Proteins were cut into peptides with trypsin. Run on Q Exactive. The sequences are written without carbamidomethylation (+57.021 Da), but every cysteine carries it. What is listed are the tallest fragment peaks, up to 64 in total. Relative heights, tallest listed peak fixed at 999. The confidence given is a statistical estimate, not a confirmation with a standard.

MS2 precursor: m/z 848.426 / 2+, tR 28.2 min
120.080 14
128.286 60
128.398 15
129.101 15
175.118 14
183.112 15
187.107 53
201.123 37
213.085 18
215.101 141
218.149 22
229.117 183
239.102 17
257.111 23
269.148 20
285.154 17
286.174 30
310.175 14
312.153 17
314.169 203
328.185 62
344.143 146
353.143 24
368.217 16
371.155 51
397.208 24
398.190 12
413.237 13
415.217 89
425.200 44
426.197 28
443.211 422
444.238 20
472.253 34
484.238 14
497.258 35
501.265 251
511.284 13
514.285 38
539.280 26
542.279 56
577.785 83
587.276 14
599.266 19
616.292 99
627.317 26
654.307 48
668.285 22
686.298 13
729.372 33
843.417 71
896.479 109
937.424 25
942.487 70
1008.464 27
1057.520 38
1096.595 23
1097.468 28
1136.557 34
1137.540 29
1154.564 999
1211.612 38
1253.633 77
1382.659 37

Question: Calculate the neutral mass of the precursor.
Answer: The calculation (m/z − 1.00728) × 2 returns 1694.837 Da.

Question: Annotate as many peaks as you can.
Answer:
y(1)-H2O: 129.101
a(2): 187.107
y(2)-NH3: 201.123
int(PD): 213.085
b(2): 215.101
y(2): 218.149
int(VE): 229.117
a(3): 286.174
int(VEV-H2O): 310.175
int(VPD): 312.153
b(3): 314.169
int(VEV): 328.185
int(DVE): 344.143
a(4): 415.217
b(4)-H2O: 425.200
int(PDVN): 426.197
b(4): 443.211
y(5)-NH3: 484.238
y(5): 501.265
a(5): 514.285
int(PDVNI): 539.280
b(5): 542.279
y(11)^2+: 577.785
y(6)-NH3: 599.266
y(6): 616.292
y(12)^2+: 627.317
int(PDVNID): 654.307
y(7): 729.372
y(8): 843.417
y(9): 942.487
y(10): 1057.520
y(11)-H2O: 1136.557
y(11)-NH3: 1137.540
y(11): 1154.564
y(12): 1253.633

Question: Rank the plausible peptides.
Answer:
1. VDVEVPDVNIDGPEAK (confident)

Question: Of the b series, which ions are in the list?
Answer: b2, b3, b4 and b5.

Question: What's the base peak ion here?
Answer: The annotation at m/z 1154.564 is y(11), which stands for the last 11 residues (PDVNIDGPEAK), charge 1+.

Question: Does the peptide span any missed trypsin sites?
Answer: No.

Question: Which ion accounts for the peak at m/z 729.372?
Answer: The peak at m/z 729.372 is y(7): the last 7 residues (IDGPEAK), charge 1+.